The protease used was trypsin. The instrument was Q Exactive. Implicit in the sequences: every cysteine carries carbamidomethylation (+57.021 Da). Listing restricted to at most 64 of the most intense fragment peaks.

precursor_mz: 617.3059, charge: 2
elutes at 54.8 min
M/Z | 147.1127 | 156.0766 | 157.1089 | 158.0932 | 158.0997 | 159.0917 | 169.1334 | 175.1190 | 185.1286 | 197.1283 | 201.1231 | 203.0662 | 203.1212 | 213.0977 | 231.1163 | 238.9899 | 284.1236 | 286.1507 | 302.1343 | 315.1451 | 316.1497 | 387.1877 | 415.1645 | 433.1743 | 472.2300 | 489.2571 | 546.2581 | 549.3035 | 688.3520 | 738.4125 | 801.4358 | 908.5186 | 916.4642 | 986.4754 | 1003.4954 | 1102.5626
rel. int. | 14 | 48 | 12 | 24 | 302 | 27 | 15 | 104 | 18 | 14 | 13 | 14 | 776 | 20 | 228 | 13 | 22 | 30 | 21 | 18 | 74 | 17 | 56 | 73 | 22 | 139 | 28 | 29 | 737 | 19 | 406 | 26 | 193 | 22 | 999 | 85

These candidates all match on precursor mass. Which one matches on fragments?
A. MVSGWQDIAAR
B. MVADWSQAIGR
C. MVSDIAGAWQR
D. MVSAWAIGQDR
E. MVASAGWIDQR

C; MVSDIAGAWQR. Matched b and y ions by option: 5 for A, 4 for B, 10 for C, 5 for D and 4 for E.

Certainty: 0.99
Matched peaks: {"y1-H2O": 157.1089, "y1-NH3": 158.0932, "immonium W": 159.0917, "y1": 175.1190, "internal IA": 185.1286, "internal SD": 203.0662, "a2": 203.1212, "b2": 231.1163, "internal VSD-H2O": 284.1236, "y2-NH3": 286.1507, "internal VSD": 302.1343, "internal WQ": 315.1451, "internal SDI": 316.1497, "internal SDIA": 387.1877, "b4-H2O": 415.1645, "b4": 433.1743, "y3-NH3": 472.2300, "y3": 489.2571, "b5": 546.2581, "y6": 688.3520, "y7": 801.4358, "y8": 916.4642, "y9-NH3": 986.4754, "y9": 1003.4954, "y10": 1102.5626}